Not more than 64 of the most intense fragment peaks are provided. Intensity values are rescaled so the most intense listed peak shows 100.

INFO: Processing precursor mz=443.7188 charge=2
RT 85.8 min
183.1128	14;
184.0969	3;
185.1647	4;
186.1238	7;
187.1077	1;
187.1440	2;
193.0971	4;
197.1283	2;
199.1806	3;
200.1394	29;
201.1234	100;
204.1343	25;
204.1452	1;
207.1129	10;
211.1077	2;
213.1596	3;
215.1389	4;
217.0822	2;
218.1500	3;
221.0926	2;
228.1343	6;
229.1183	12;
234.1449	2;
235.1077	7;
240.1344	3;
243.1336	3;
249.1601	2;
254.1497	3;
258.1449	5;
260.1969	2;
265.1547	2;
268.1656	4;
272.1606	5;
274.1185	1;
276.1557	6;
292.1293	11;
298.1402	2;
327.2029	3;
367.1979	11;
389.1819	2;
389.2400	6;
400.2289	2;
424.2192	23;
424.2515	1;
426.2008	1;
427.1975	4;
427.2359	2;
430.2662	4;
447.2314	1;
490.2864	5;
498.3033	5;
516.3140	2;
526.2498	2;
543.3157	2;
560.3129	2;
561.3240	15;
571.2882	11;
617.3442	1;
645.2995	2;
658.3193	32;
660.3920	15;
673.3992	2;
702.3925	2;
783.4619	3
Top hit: DLSFGYGK
P(correct): 99%
Close rivals: none found
PTMs: none
Elemental formula: C41H59N9O13
Precursor mass error: -0.2 ppm
Bonds covered: 5 of 7
Protein: ABC transporter, ATP-binding protein (CT1092, Q8KDF8)
Protein positions: 9-16
Precursor neutral mass: 885.423 Da
Residues whose order the peaks leave open: D1-L2, G7-K8
Fragment assignments: 204.1343: y2+; 367.1979: y3+; 424.2192: y4+; 571.2882: y5+; 658.3193: y6+; 229.1183: b2+; 186.1238: y2-H2O+; 187.1077: y2-NH3+; 211.1077: b2-H2O+; 298.1402: b3-H2O+; 201.1234: a2+; 193.0971: int. GY-CO; 207.1129: int. SF-CO; 221.0926: int. GY; 235.1077: int. SF; 274.1185: int. SFG-H2O; 292.1293: int. SFG
Likely interfering peptide: NLVATLEK [z=2] - 228.1343: b2+; 276.1557: y2+; 327.2029: b3+; 389.2400: y3+; 490.2864: y4+; 561.3240: y5+; 660.3920: y6+

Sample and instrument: The origin of the sample is Chlorobaculum tepidum TLS. Recorded for this sample: material: whole cell lysate; time: 40 hours post incubation. Digestion: trypsin. Fragmentation mode: HCD.